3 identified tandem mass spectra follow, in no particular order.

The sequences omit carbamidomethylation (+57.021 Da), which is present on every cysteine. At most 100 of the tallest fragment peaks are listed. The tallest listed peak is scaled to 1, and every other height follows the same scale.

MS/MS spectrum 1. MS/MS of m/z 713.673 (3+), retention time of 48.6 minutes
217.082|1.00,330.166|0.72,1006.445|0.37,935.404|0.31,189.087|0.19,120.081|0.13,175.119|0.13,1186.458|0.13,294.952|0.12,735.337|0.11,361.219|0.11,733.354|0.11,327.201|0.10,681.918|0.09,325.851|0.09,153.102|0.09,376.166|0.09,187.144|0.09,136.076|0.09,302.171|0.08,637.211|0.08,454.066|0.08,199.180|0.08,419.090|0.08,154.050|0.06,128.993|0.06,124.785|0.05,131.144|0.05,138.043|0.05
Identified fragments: 175.12 [y1 +R], 361.22 [y3 +SV], 733.35 [y6 +EQD], 935.40 [y8 +SD], 1006.45 [y9 +A], 217.08 [b2 +SE], 330.17 [b3 +I], 189.09 [a2], 302.17 [a3], 376.17 [int. PMF], 120.08 [Imm-F]
Top hit: SEIIPMFSNLASDEQDSVR selected as M+1 - highly likely, 90%
PTMs: none
Chemical formula: C90H144N24O34S
Share of listed intensity explained: 68%
Order taken from the database: S1-E2, I4-L10, S12-D13, E14-D16, S17-V18

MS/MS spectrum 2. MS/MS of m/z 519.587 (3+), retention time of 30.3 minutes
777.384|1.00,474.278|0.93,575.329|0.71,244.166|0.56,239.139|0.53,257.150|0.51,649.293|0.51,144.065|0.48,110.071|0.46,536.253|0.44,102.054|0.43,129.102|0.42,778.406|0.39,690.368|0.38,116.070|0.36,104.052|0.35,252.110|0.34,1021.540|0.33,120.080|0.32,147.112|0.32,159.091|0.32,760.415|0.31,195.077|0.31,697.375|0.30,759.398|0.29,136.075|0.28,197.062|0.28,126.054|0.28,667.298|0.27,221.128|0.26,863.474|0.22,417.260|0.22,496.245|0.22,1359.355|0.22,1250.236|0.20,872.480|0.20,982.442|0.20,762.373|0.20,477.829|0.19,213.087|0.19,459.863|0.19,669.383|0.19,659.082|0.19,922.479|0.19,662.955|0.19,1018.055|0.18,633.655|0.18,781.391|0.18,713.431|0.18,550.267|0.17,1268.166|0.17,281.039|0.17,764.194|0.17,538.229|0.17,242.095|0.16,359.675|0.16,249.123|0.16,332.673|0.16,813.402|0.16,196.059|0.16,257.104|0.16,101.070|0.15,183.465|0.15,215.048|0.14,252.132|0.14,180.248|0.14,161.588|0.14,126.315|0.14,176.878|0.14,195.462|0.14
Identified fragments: 147.11 [y1 +K], 417.26 [y3 +NR], 474.28 [y4 +G], 575.33 [y5 +T], 690.37 [y6 +D], 777.38 [y7 +S], 536.25 [b4], 667.30 [b5 +M], 982.44 [b8 +LSD], 129.10 [y1-H2O], 872.48 [y8-H2O], 649.29 [b5-H2O], 762.37 [b6-H2O], 144.07 [a1], 257.15 [a2], 102.05 [Imm-E], 104.05 [Imm-M], 110.07 [Imm-H]
Top hit: [Acetyl]-ELNHMLSDTGNRK - almost certain, 99%
PTMs: acetylation on the N-terminus
Chemical formula: C63H105N21O23S
Share of listed intensity explained: 41%
Order taken from the database: E1-H4, N11-R12

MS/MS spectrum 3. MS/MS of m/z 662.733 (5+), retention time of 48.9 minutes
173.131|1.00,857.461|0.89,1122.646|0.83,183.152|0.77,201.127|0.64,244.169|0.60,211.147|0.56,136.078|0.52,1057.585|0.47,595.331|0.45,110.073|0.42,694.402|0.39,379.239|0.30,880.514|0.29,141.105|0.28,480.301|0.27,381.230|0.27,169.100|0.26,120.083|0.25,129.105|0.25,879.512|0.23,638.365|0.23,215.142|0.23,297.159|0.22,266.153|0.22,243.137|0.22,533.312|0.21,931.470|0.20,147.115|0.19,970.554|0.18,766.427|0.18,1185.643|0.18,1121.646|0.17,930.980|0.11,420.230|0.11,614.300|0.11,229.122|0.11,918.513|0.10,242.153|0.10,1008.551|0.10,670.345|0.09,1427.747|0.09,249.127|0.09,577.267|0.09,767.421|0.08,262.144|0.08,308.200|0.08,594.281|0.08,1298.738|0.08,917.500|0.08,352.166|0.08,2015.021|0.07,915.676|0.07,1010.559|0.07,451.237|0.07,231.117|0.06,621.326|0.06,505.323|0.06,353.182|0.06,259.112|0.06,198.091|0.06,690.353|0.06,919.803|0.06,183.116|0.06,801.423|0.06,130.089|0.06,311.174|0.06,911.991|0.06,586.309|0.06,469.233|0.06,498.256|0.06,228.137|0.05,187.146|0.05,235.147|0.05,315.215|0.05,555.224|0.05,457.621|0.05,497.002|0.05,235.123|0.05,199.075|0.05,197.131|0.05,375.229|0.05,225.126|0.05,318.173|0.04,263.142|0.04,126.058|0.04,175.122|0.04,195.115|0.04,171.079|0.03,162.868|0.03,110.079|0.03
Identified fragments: 147.12 [y1 +K], 244.17 [y2 +P], 381.23 [y3 +H], 480.30 [y4 +V], 595.33 [y5 +D], 694.40 [y6 +V], 857.46 [y7 +Y], 970.55 [y8 +L], 1057.59 [y9 +S], 1185.64 [y10 +Q], 1298.74 [y11 +L], 911.99 [y16^2], 211.15 [b2 +LP], 308.20 [b3 +P], 379.24 [b4 +A], 533.31 [b6 +PG], 129.11 [y1-H2O], 130.09 [y1-NH3], 420.23 [y7-H2O^2], 183.15 [a2], 505.32 [a6], 141.11 [int. PA-CO], 169.10 [int. PA], 173.13 [int. SI-CO], 183.12 [int. SI-H2O], 195.12 [int. PP], 201.13 [int. SI], 215.14 [int. EL-CO], 225.13 [int. EL-H2O], 228.14 [int. QV], 229.12 [int. VE], 235.12 [int. HP], 235.15 [int. YV-CO], 242.15 [int. LQ], 243.14 [int. EL], 263.14 [int. YV], 266.15 [int. PPA], 297.16 [int. PAQ], 352.17 [int. DVH], 451.24 [int. VDVH], 110.07 [Imm-H], 136.08 [Imm-Y]
Top hit: LPPAPGPGESSHSICPAQVELQSLYVDVHPK - highly likely, 90%
PTMs: only the fixed ones
Chemical formula: C147H229N39O46S
Share of listed intensity explained: 69%
Order taken from the database: L1-P2, P5-G6, P7-C15, P16-E20

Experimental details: The analysed material came from Homo sapiens. Digestion of the proteins employed trypsin. Fragmentation was done with HCD.